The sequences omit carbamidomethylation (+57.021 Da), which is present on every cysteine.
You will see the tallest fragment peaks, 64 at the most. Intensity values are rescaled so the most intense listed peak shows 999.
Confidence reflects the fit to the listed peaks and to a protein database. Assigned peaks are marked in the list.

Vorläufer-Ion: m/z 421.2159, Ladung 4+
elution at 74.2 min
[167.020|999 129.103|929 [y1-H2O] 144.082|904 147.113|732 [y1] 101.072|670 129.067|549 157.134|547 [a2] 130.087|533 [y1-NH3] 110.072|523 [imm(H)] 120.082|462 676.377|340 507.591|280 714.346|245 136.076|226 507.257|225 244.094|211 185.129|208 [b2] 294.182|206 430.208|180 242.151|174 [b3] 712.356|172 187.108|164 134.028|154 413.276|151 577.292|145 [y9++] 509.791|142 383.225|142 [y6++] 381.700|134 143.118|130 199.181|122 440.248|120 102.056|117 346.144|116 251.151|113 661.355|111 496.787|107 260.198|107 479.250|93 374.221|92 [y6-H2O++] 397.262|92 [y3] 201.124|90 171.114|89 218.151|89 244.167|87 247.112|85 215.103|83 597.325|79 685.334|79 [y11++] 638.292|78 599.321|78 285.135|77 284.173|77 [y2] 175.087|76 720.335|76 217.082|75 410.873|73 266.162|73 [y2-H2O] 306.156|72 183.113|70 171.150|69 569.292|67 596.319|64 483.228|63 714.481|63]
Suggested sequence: ALGATDCLN[Deamidated]PRDLHK (confident, 98%)
Modifications: deamidation on N9
Molecular formula: C70H116N22O24S
Bonds covered: 8 of 14
Organism: Homo sapiens
Observed mass: 1680.834 Da
Residues whose order the peaks leave open: A1-L2, T5-D6, C7-N9, P10-D12

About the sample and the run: Biological source: Homo sapiens. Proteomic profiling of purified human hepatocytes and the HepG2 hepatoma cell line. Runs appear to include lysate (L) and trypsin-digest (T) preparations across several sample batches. Sample conditions: method: Q Exactive, LC-MS/MS. The enzyme used for digestion was trypsin. Which fragmentation method? HCD.